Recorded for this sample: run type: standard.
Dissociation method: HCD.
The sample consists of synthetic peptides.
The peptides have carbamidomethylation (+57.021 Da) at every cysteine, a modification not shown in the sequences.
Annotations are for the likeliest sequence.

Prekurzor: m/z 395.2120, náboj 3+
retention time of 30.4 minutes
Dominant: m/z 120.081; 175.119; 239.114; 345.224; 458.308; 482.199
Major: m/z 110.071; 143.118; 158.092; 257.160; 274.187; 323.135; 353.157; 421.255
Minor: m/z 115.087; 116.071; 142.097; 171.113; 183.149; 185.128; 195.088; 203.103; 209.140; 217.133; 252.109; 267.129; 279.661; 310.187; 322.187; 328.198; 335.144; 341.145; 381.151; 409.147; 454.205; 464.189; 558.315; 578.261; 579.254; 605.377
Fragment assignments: 175.119: y1; 274.187: y2; 345.224: y3; 458.308: y4; 605.377: y5; 239.114: b2; 353.157: b3; 482.199: b4; 579.254: b5; 158.092: y1-NH3; 257.160: y2-NH3; 328.198: y3-NH3; 335.144: b3-H2O; 464.189: b4-H2O; 454.205: a4; 143.118: int AV-CO; 171.113: int AV; 185.128: int LA; 252.109: int HN; 323.135: int NEP-H2O; 341.145: int NEP; 381.151: int HNE; 110.071: imm. H; 120.081: imm. F
Call: THNEPFLAVR
Match confidence: almost certain
PTMs: none; Precursor error: -0.3 ppm; Bond coverage: 8 of 9; Measured neutral mass: 1182.614 Da; Residues whose order the peaks leave open: T1-H2